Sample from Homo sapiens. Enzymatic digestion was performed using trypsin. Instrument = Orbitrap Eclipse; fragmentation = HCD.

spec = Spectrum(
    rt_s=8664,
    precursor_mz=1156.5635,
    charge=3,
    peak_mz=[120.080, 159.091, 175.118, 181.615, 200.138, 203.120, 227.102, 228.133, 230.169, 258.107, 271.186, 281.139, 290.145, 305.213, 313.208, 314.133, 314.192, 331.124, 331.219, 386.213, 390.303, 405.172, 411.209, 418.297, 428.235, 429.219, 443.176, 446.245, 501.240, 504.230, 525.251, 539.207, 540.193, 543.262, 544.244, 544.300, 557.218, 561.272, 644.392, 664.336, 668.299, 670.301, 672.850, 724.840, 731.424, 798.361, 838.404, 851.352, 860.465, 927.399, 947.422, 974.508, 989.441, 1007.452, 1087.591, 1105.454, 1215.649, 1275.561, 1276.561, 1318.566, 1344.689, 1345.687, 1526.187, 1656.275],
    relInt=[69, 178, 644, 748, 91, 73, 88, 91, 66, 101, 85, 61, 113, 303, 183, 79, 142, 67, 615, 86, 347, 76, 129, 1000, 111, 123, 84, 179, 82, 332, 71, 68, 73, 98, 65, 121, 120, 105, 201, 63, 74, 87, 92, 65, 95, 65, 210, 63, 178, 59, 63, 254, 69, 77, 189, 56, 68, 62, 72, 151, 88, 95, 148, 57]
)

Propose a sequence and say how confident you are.
[TMTpro]-LPESENLQEFWDNLIGGVDMVTDDDRR
Probability correct: 99%

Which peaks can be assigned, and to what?
- y1, 175.118
- y2, 331.219
- y3, 446.245
- y4, 561.272
- y4++, 281.139
- y8, 1007.452
- y8++, 504.230
- y12++, 668.299
- y13++, 724.840
- y15++, 838.404
- b1, 418.297
- b3, 644.392
- b4, 731.424
- b5, 860.465
- b6, 974.508
- b7, 1087.591
- b8, 1215.649
- b9, 1344.689
- y2-H2O, 313.208
- y2-NH3, 314.192
- y3-H2O, 428.235
- y3-NH3, 429.219
- y4-H2O, 543.262
- y4-NH3, 544.244
- y8-H2O, 989.441
- y9-NH3, 1105.454
- y12-NH3, 1318.566
- a1, 390.303
- int NL-CO, 200.138
- int PE, 227.102
- int NL, 228.133
- int QE, 258.107
- int PES, 314.133
- int SEN, 331.124
- int QEF, 405.172
- int PESE, 443.176
- int PESEN, 557.218
- int PESENL, 670.301
- imm F, 120.080
- imm W, 159.091
- cleaved tag, 305.213
- b9 isotope, 1345.687